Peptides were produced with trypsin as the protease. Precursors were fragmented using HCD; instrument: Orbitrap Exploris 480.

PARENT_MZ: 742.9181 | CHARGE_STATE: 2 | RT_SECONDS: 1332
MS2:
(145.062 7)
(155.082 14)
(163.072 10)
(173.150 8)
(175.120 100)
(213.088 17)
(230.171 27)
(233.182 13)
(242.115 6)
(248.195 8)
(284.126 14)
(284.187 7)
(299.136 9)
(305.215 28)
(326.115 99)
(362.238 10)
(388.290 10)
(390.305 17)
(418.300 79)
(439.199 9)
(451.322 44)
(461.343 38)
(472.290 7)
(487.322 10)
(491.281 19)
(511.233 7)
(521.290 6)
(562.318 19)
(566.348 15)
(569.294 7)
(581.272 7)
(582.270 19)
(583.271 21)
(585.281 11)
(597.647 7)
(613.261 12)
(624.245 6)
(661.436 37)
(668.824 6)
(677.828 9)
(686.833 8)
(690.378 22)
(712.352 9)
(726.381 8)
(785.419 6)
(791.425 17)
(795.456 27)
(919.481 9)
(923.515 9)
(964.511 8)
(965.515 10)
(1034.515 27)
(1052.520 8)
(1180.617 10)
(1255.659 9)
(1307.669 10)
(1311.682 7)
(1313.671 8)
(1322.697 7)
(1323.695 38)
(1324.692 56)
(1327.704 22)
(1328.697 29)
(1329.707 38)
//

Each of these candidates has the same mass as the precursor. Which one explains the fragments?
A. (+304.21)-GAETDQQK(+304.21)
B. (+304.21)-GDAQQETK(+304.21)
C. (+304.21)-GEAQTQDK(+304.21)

Answer: C

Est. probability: 0.99
Assigned peaks: y1 451.322 | tag ion 305.215 | y4 795.456 | b7 1034.515 | b4 690.378 | b3 562.318 | b2 491.281 | b5 791.425 | y2 566.348 | b1 362.238 | b6 919.481 | y5 923.515